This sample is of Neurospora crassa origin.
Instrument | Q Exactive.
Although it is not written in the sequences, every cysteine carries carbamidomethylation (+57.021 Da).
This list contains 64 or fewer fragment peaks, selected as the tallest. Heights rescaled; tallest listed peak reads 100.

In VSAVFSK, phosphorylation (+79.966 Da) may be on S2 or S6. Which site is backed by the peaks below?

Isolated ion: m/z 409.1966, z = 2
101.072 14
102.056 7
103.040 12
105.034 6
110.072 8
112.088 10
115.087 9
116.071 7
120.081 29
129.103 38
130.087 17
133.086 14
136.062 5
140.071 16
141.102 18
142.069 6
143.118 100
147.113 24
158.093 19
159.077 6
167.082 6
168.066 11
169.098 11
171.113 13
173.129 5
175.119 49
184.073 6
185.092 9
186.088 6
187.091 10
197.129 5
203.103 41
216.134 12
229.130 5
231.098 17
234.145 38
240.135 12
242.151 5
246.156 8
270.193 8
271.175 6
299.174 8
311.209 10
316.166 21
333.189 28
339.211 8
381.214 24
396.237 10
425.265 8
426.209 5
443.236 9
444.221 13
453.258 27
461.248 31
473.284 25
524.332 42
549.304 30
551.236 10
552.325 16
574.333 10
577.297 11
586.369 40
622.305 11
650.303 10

The modification is located at S2, i.e. VS[Phospho]AVFSK. What is seen for y_2 at 234.145 and y_3 at 381.214 fits S2 and does not fit S6.

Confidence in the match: 99%
Annotated peaks:
120.081: Imm-F
129.103: y_1-H2O
130.087: y_1-NH3
147.113: y_1
169.098: b_2-H3PO4
216.134: y_2-H2O
234.145: y_2
240.135: b_3-H3PO4
339.211: b_4-H3PO4
381.214: y_3